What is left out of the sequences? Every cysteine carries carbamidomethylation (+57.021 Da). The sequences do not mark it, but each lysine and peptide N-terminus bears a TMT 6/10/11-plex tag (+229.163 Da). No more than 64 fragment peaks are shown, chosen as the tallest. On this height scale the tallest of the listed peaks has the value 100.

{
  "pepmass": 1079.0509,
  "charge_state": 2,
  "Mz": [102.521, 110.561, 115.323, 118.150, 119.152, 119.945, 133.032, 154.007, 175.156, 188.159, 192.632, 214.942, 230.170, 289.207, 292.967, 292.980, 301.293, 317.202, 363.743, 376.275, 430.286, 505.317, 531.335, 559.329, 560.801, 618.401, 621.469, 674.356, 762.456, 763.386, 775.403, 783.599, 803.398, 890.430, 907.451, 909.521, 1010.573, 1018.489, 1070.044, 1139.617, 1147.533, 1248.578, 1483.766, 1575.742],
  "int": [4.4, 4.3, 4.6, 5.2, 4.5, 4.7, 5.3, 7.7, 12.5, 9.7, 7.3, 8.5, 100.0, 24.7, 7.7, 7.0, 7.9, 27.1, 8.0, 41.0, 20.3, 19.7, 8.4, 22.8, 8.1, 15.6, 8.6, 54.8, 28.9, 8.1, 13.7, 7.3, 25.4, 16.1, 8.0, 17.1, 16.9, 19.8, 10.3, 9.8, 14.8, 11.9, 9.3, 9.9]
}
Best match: SLEDESQETFGSLEK [confident, 99%]
PTMs: only the fixed ones; Chemical formula: C87[13C]8H151N19[15N]2O35; Mass error: -0.8 ppm; Bonds covered: 13 of 14; Source protein: Nestin (Nes, Q6P5H2); Taxon: Mus musculus
Ions assigned: 376.275 is y1; 505.317 is y2; 618.401 is y3; 762.456 is y5; 909.521 is y6; 1010.573 is y7; 1139.617 is y8; 317.202 is b1; 430.286 is b2; 559.329 is b3; 674.356 is b4; 803.398 is b5; 890.430 is b6; 1018.489 is b7; 1147.533 is b8; 1248.578 is b9; 289.207 is a1; 531.335 is a3; 775.403 is a5; 1070.044 is p-18(2+); 230.170 is whole tag

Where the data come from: The sample was prepared from Mus musculus. The protein sample was treated with trypsin for digestion. Measurements were performed with Orbitrap Fusion Lumos as the instrument.